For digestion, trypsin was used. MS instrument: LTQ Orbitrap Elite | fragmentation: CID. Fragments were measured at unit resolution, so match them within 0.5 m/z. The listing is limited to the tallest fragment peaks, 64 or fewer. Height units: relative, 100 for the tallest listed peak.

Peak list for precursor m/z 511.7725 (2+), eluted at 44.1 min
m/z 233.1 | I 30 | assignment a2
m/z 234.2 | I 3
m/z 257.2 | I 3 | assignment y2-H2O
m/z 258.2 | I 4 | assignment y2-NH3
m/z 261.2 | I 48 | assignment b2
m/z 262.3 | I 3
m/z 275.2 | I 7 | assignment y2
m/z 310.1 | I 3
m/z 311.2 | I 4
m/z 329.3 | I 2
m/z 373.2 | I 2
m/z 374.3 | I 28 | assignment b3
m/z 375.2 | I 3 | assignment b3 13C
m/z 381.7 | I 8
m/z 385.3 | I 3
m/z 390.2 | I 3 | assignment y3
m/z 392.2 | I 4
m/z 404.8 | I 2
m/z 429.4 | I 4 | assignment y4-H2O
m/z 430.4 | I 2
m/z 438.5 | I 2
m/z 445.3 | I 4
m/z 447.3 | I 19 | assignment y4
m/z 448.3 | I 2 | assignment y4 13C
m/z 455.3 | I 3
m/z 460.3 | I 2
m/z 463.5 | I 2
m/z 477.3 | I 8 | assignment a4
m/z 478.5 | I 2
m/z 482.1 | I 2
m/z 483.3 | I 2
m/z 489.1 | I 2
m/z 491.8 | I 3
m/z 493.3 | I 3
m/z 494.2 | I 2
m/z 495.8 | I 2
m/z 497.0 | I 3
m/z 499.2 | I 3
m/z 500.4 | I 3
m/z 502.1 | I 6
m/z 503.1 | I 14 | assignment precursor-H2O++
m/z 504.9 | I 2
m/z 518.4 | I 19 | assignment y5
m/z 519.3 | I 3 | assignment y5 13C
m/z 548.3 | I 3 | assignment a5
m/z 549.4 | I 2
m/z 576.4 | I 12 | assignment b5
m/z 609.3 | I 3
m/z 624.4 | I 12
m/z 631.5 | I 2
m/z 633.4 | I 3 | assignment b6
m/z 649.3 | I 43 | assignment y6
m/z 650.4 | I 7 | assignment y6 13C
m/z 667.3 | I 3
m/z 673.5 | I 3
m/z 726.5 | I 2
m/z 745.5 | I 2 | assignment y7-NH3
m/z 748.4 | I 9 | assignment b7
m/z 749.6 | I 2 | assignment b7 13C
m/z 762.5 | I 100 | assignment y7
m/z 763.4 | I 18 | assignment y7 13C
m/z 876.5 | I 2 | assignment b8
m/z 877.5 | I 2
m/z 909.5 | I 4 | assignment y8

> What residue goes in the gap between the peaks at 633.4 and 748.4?
A residue mass of 115.0, that of aspartate (D), matches the observed gap of 115.0.

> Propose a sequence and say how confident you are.
* LFLMAGDQK (99%)

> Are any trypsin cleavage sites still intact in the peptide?
None.